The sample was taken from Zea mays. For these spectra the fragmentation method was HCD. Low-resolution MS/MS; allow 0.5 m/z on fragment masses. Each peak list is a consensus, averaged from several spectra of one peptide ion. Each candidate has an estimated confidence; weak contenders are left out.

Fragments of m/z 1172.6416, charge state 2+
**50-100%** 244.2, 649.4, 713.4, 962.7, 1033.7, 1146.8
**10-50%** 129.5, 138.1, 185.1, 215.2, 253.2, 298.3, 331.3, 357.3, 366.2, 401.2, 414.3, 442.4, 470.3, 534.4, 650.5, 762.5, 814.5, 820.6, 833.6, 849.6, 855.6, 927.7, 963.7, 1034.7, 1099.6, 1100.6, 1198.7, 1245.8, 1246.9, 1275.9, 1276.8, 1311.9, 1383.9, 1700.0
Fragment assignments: [(244.2, "y2 +PK"), (357.3, "y3 +I"), (414.3, "y4 +G"), (713.4, "y7 +PSD"), (814.5, "y8 +T"), (927.7, "y9 +I"), (1099.6, "y11 +GD"), (1198.7, "y12 +V"), (1311.9, "y13 +I"), (185.1, "b2 +IA"), (298.3, "b3 +I"), (534.4, "b5 +VH"), (649.4, "b6 +D"), (762.5, "b7 +I"), (833.6, "b8 +A"), (962.7, "b9 +E"), (1033.7, "b10 +A"), (1146.8, "b11 +I"), (1245.8, "b12 +V"), (650.5, "b6 13C"), (963.7, "b9 13C"), (1034.7, "b10 13C"), (1100.6, "y11 13C"), (1246.9, "b12 13C")]
ID: IAIVHDIAEAIVGDITPSDGIPK
Conf.: very strong
Other contenders: n/a
Mods: none
Molecular formula: C105H174N26O34
Theoretical neutral mass: 2343.2686 Da
Matched intensity: 68%
Cleavages seen: 16 of 22
Residues the ladder does not order: I1-A2, V4-H5, G13-D14, P17-D19, P22-K23